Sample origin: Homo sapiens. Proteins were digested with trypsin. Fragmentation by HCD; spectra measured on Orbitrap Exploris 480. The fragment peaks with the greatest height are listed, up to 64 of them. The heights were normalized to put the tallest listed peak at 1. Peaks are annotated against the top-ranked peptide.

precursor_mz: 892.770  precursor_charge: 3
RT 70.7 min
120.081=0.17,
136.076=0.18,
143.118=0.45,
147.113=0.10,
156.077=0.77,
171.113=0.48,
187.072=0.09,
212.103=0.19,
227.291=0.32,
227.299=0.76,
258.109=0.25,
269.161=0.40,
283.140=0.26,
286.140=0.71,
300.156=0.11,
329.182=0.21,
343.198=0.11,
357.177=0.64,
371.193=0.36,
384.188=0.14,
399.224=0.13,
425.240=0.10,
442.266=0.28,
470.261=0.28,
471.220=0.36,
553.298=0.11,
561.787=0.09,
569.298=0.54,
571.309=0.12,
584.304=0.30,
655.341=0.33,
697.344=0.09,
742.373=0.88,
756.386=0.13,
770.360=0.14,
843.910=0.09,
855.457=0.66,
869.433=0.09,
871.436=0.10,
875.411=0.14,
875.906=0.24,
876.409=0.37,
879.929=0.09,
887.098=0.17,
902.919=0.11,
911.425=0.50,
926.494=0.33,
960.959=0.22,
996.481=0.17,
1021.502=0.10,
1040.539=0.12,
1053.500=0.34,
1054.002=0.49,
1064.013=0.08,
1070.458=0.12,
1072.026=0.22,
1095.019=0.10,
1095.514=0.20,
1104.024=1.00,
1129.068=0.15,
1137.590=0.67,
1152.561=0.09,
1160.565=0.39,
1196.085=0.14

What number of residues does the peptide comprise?
26 residues in total.

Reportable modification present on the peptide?
Yes, it bears oxidation on M15.

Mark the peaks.
156.077 is y1 +H | 269.161 is y2 +L | 384.188 is y3 +D | 471.220 is y4 +S | 584.304 is y5 +L | 655.341 is y6 +A | 742.373 is y7 +S | 1040.539 is y10 +NAL | 1137.590 is y11 +P | 569.298 is y11^2 | 960.959 is y18^2 | 996.481 is y19^2 +A | 1053.500 is y20^2 +N | 1104.024 is y21^2 +T | 1160.565 is y22^2 +L | 1196.085 is y23^2 +A | 171.113 is b2 +VA | 286.140 is b3 +D | 357.177 is b4 +A | 470.261 is b5 +L | 571.309 is b6 +T | 756.386 is b8 +NA | 855.457 is b9 +V | 926.494 is b10 +A | 770.360 is b15^2 | 875.906 is b17^2 +PN | 911.425 is b18^2 +A | 1021.502 is y20-CH4SO^2 | 1072.026 is y21-CH4SO^2 | 1095.514 is y21-NH3^2 | 553.298 is b6-H2O | 902.919 is b18-NH3^2 | 143.118 is a2 | 329.182 is a4 | 442.266 is a5 | 871.436 is parent-CH4SO^3 | 887.098 is parent-NH3^3 | 187.072 is internal AD | 212.103 is internal PN | 258.109 is internal ADA | 283.140 is internal PNA | 300.156 is internal DAL | 343.198 is internal ALSA | 371.193 is internal ADAL | 876.409 is b17^2 iso1 | 1054.002 is y20^2 iso1

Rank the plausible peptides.
VADALTNAVAHVDDM(+15.99)PNALSALSDLH
Confidence in the match: secure, 98%

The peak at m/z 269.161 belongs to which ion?
The ion y2 accounts for m/z 269.161: the last 2 residues (LH), charge 1+.

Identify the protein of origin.
Hemoglobin subunit alpha (HBA1, P69905), residues 63 to 88.